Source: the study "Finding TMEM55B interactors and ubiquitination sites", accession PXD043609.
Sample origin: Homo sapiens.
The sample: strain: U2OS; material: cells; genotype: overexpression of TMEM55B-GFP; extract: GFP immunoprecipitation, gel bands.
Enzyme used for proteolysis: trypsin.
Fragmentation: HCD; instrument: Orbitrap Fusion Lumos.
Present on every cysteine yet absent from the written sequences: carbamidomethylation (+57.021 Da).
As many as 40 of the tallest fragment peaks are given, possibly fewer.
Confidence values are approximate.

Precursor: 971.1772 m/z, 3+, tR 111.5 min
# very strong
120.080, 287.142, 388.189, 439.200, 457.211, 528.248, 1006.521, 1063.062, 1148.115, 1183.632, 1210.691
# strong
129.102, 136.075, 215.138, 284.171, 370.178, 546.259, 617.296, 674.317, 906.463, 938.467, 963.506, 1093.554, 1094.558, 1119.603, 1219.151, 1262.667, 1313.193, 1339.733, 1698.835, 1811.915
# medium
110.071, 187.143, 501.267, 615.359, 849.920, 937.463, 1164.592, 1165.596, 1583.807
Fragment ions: 1148.115 [y20^2], 528.248 [b5-H2O], 1063.062 [y18^2], 287.142 [b2], 1006.521 [y17^2], 1183.632 [y21^2], 457.211 [b4-H2O], 1210.691 [y10], 388.189 [b3], 120.080 [imm. F], 1313.193 [y24^2], 129.102 [y1-H2O], 1262.667 [y23^2], 1219.151 [y22^2], 370.178 [b3-H2O], 1698.835 [y14], 674.317 [b7], 284.171 [y2], 1339.733 [y11], 906.463 [y15^2], 617.296 [b6], 1119.603 [y19^2], 215.138 [internal-IT], 1811.915 [y15], 546.259 [b5], 110.071 [imm. H], 849.920 [y14^2], 187.143 [internal-IT-CO], 1583.807 [y13], 615.359 [y5]
Proposed sequence: (+42.01)-MITSAAGIISLLDEDEPQLKEFALHK - 99%
PTMs: acetylation on the N-terminus
Calculated mass: 2910.5049 Da
Precursor mass error: +1.7 ppm
Bond coverage: 15 of 25
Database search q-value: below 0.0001
Species: Homo sapiens
Measured neutral mass: 2910.510 Da
Residues whose order the peaks leave open: M1-I2, S10-L11, E14-D15, P17-E21, F22-L24, H25-K26